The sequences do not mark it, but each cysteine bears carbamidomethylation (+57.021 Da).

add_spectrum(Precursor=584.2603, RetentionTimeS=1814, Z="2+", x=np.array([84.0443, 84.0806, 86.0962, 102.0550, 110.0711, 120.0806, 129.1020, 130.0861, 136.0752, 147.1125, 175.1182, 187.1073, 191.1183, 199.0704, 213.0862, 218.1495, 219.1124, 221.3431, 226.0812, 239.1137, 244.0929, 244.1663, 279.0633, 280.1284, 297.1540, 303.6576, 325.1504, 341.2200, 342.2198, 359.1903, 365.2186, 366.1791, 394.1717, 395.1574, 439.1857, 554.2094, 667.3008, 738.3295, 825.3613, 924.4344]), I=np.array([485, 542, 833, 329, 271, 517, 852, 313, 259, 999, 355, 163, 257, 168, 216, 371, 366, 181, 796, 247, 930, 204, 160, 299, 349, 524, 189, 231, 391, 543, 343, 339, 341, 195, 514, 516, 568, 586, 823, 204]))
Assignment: ENVSALDM[+31.9898]EK [high, 85%]; else another sequence or form [very low, 15%]
Modified residues: dioxidation on M8; Chemical formula: C46H78N12O21S; Calculated mass: 1166.5125 Da; Matched intensity: 58%; Bond coverage: 7 of 9; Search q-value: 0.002; Protein: Pinin (PNN, Q9H307); Position in protein: 447-456; Taxon: Homo sapiens; Precursor neutral mass: 1166.506 Da
Assigned peaks:
y1	147.1125
b2	244.0929
y1-H2O	129.1020
imm(L/I)	86.0962
y7	825.3613
b2-H2O	226.0812
y6	738.3295
y5	667.3008
imm(K-NH3)	84.0806
y4	554.2094
y3	439.1857
imm(E-H2O)	84.0443
a1	102.0550
y1-NH3	130.0861
y8	924.4344
b3-H2O	325.1504
internal VS	187.1073
internal DM[+31.9898]	279.0633

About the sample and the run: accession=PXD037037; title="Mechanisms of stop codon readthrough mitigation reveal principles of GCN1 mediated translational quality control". Organisms in this study: Caenorhabditis elegans and Homo sapiens. Enzymatic digestion was performed using trypsin. Spectra from Q Exactive HF, fragmentation method HCD.